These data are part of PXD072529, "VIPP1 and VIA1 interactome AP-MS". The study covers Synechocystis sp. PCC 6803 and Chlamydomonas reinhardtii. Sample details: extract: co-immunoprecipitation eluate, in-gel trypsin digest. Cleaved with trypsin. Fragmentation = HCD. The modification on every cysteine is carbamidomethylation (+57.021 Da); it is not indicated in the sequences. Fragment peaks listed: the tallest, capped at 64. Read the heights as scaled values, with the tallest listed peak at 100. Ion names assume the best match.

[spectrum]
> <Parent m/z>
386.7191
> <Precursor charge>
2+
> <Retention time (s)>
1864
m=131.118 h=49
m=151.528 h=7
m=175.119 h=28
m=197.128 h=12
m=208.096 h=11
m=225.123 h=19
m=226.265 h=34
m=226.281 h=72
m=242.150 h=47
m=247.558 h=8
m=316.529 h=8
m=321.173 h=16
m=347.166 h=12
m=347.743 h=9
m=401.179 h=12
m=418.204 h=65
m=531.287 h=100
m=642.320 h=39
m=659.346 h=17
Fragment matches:
175.119 → y1 +R
347.166 → y3 +GD
418.204 → y4 +A
531.287 → y5 +I
659.346 → y6 +Q
242.150 → b2 +LQ
401.179 → y4-NH3
642.320 → y6-NH3
321.173 → y6-H2O++
225.123 → b2-NH3
Potential peptides:
#1 LQIAGDR (0.99)
Chemical formula: C32H57N11O11 | Monoisotopic mass: 771.4239 Da | Mass error: -0.3 ppm | Share of listed intensity explained: 63% | Bonds covered: 5 of 6 | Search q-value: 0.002 | Protein's organism: Chlamydomonas reinhardtii | Precursor neutral mass: 771.424 Da